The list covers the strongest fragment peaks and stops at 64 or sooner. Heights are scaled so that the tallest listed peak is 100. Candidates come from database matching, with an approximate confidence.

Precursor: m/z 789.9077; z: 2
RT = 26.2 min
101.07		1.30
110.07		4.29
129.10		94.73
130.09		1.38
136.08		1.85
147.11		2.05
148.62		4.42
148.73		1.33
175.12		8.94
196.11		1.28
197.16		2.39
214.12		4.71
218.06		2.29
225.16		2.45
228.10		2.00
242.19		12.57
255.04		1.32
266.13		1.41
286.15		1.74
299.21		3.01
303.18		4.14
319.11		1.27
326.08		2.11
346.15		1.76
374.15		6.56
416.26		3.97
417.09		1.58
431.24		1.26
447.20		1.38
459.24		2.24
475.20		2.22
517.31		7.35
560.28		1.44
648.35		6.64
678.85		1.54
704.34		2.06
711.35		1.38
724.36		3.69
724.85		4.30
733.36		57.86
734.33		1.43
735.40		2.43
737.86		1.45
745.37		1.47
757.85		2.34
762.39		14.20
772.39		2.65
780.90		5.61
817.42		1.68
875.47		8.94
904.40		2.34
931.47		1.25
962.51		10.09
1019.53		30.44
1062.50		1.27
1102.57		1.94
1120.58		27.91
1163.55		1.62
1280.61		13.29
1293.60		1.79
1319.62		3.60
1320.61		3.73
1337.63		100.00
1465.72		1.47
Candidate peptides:
  IKGC[Carbamidomethyl]TGSLNMTLQR - 99%
Chemical formula: C64H115N21O21S2 | Monoisotopic mass: 1577.8018 Da | Backbone bonds with an ion: 13 of 13 | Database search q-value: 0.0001 | From protein: PDZ and LIM domain protein 5 (PDLIM5, Q96HC4) | Residues: 70-83 | Species: Homo sapiens | Residues the ladder does not order: none
What each peak is:
101.07 immonium Q
175.12 y(1)
218.06 int GC[Carbamidomethyl]
225.16 b(2)-NH3
242.19 b(2)
286.15 y(2)-NH3
299.21 b(3)
303.18 y(2)
319.11 int GC[Carbamidomethyl]T
346.15 int KGC[Carbamidomethyl]
416.26 y(3)
431.24 a(4)
447.20 int KGC[Carbamidomethyl]T
459.24 b(4)
517.31 y(4)
560.28 b(5)
648.35 y(5)
704.34 b(7)
724.36 y(13)-H2O 2+
724.85 y(13)-NH3 2+
733.36 y(13) 2+
745.37 y(6)-NH3
762.39 y(6)
780.90 prec-H2O 2+
817.42 b(8)
875.47 y(7)
931.47 b(9)
962.51 y(8)
1019.53 y(9)
1062.50 b(10)
1102.57 y(10)-H2O
1120.58 y(10)
1163.55 b(11)
1280.61 y(11)
1319.62 y(12)-H2O
1320.61 y(12)-NH3
1337.63 y(12)
1465.72 y(13)

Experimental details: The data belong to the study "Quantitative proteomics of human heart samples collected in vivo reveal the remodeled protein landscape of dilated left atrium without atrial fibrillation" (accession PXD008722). The sample comes from Homo sapiens. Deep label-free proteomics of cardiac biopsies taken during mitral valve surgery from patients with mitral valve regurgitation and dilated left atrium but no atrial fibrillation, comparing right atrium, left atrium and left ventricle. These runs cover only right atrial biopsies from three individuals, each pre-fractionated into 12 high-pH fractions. The enzyme used for digestion was trypsin. Instrument = Q Exactive; fragmentation = HCD.